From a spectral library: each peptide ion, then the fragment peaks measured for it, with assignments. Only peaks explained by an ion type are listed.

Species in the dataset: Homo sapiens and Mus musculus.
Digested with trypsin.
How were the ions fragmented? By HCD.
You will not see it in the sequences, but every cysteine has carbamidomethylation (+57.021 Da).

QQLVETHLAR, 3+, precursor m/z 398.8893
110.071 43 [imm H],
112.086 5 [imm R-NH3],
158.093 15 [y1-NH3],
175.119 100 [y1],
239.117 6 [b2-H2O],
240.098 7 [b2-NH3],
246.155 6 [y2],
248.653 14 [y4^2+],
299.177 12 [y5^2+],
354.693 14 [y6-H2O^2+],
359.241 13 [y3],
363.695 6 [y6^2+],
392.888 15 [prec-H2O^3+],
413.231 7 [y7^2+],
451.266 6 [b4-H2O],
580.323 6 [y5-NH3],
726.391 14 [y6]
ID confidence: 99%